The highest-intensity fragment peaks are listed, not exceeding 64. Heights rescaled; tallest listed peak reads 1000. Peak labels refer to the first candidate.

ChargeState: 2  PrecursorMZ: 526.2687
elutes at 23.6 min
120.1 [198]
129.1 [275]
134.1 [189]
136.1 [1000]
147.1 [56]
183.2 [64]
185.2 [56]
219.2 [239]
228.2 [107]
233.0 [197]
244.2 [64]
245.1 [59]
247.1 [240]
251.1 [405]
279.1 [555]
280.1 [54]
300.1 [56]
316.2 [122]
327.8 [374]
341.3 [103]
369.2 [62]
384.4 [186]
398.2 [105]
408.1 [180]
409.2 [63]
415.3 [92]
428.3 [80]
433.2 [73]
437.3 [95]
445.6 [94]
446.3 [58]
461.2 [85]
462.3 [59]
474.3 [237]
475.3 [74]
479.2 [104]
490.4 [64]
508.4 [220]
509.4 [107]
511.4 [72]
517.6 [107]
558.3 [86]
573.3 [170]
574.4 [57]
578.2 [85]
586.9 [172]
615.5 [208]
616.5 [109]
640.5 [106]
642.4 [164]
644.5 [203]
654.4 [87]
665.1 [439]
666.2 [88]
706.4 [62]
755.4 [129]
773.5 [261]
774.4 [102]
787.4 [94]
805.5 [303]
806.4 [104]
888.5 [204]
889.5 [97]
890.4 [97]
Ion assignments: b2 = 279.1, a2 = 251.1, b7 = 805.5, y7 = 773.5, y2 = 247.1, y4 = 474.3, y8 = 888.5, y6 = 644.5, y1 = 134.1, b3 = 408.1, y5 = 573.3, y7-18 = 755.4, b7+i = 806.4, b4 = 479.2, y7+i = 774.4, y8+i = 889.5, b7-18 = 787.4, b5 = 578.2, b4-18 = 461.2, y4+i = 475.3, b3+i = 409.2, b6 = 706.4, y5+i = 574.4
Top hit: YDEAVKVID [very strong]
PTMs: none
Molecular formula: C47H74N10O17
Precursor mass error: -0.5 ppm
Backbone bonds with an ion: 8 of 8
Protein match: NifU-like domain-containing protein (Ccel_0322, B8I5P2)
Protein positions: 218-226
Taxon: Ruminiclostridium cellulolyticum
Neutral mass: 1050.523 Da
Cleavage: one end was not made by the enzyme
Order not shown by the fragments: none

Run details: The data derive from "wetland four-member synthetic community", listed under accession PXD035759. The sample: organism: Ruminiclostridium cellulolyticum + Desulfovibrio vulgaris + Methanospirillum hungatei + Methanosaeta concilii; strain: H10 + Hildenborough + JF-1 + GP6; material: cells (quad-culture cell pellet); medium: modified VM medium with 10 g/L cellulose. Enzymatic digestion was performed using trypsin. Spectra were acquired by HCD fragmentation; the instrument was LTQ Orbitrap Elite. Low-resolution MS/MS; allow 0.5 m/z on fragment masses.